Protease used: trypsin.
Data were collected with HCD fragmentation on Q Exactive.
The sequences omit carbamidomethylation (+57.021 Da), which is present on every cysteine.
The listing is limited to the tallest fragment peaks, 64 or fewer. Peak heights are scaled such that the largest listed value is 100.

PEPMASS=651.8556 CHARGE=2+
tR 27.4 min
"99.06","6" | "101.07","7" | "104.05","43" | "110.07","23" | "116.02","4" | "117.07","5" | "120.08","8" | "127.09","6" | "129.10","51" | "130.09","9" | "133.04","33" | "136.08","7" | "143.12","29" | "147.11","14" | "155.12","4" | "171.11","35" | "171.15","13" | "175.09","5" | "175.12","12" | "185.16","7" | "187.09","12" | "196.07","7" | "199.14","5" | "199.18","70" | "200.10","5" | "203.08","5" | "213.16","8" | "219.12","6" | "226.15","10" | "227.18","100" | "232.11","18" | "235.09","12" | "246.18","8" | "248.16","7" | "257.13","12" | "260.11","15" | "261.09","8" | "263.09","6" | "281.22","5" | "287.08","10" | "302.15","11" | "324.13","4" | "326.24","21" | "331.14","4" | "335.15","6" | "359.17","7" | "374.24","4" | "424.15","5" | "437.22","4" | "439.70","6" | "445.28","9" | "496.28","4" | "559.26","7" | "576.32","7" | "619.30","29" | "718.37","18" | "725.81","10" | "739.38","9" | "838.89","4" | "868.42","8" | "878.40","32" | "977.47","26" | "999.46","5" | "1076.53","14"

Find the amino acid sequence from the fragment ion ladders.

For the precursor at m/z 651.8556 in charge state 2+, the neutral mass is 1301.697 Da.

y-ion series, C-terminus onward, starting at 19.018 (water plus a proton):
y1 175.12: +156.10 = R
y2 335.15: +160.03 = C(+57.02)
y? 619.30: +284.15 = maybe Q + R; order not shown
y? 718.37: +99.07 = V
y? 878.40: +160.03 = C(+57.02)
y? 977.47: +99.07 = V
y? 1076.53: +99.06 = V
Delta (MH+ - last y): 226.17 = maybe L/I + L/I

b ladder as read from the N-terminus, with a proton (1.007) as the base:
b2 227.18: +226.17 = maybe L/I + L/I
b3 326.24: +99.06 = V

These singly charged ions give only part of the sequence: {226.17}VVCV{284.15}CR.

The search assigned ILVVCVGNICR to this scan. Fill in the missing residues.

IL weighs 226.168, for the gap of 226.17.
GNI weighs 284.148, for the gap of 284.15.
The peptide's calculated mass is 1301.695 Da.

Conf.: 99%
Interpreted peaks:
C(cam) immonium: 133.04
y1: 175.12
a2: 199.18
b2: 227.18
b3: 326.24
y2: 335.15
int. VVC: 359.17
y7^2: 439.70
y5: 619.30
y6: 718.37
y7: 878.40
y8: 977.47
y9: 1076.53
Further peaks fit a co-eluting peptide: VAMMEYMAQVK (2+, m/z 650.81): y1 147.11, b2 171.11, y2 246.18, b3 302.15, y3 374.24, y4 445.28, y5 576.32, y6 739.38, y7 868.42, y8 999.46